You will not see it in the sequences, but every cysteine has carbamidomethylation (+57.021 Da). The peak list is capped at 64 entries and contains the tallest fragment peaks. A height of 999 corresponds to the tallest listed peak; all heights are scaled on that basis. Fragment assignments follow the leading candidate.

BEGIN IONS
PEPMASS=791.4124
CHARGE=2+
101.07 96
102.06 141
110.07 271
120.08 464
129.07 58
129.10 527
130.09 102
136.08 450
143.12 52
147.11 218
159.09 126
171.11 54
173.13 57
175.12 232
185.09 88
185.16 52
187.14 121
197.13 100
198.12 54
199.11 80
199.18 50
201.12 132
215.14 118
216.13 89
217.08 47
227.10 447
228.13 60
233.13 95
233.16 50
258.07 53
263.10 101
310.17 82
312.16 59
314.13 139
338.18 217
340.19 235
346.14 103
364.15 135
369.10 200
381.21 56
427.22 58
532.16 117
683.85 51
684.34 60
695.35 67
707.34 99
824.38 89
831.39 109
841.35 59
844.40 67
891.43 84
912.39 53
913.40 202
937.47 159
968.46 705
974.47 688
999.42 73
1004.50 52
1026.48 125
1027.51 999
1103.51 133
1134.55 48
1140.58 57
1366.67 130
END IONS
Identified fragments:
* 147.11 = y(1)
* 381.21 = y(3)
* 831.39 = y(7)
* 1027.51 = y(9)
* 1140.58 = y(10)
* 1366.67 = y(12)
* 683.85 = y(12)^2
* 216.13 = b(2)
* 129.10 = y(1)-H2O
* 130.09 = y(1)-NH3
* 198.12 = b(2)-H2O
* 199.11 = b(2)-NH3
* 314.13 = int SPE
* 340.19 = int PEI
* 346.14 = int FSE-H2O
* 364.15 = int FSE
* 427.22 = int SPEI
* 102.06 = Imm-E
* 120.08 = Imm-F
Match: KSPEIPVSFSEFSK
ID confidence: 0.90
Modified residues: none | Formula: C73H112N16O23 | Mass error: +1.0 ppm | Matched intensity: 37% | Cleavages seen: 6 of 13 | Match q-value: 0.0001 | Protein's organism: Danio rerio

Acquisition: The sample comes from Danio rerio. Recorded for this sample: material: larval heads. enzyme=trypsin. Run on Q Exactive. Where isotope peaks gave a fragment's charge, it was converted to its singly charged m/z.